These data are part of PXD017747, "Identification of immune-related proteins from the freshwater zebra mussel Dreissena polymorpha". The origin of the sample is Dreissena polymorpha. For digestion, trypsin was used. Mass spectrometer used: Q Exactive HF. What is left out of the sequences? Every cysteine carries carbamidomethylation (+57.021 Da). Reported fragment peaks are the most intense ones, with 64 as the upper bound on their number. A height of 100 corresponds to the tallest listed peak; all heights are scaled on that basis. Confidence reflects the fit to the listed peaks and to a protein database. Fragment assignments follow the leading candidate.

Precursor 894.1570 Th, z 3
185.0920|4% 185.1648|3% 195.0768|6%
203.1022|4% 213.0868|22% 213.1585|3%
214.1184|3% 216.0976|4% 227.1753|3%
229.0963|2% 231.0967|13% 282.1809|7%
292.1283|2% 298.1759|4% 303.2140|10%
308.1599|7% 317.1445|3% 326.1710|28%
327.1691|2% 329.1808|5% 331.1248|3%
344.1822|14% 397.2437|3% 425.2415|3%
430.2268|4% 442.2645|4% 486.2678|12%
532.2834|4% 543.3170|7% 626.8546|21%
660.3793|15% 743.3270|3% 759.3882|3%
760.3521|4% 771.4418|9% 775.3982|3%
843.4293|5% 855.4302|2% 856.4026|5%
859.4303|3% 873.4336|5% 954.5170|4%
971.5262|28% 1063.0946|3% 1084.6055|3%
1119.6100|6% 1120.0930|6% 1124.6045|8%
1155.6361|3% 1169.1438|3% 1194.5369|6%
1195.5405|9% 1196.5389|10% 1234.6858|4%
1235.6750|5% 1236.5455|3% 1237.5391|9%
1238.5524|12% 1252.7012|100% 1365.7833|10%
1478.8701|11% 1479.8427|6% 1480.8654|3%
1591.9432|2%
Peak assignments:
b4-NH3 425.2415
b4 442.2645
y18++ 1063.0946
y19++ 1120.0930
Peptide: LQISNKPSILQAVMRNFVIELTK plus a calcium ion in place of two protons (+37.947 Da), site not determined - 40%
Neutral mass: 2679.449 Da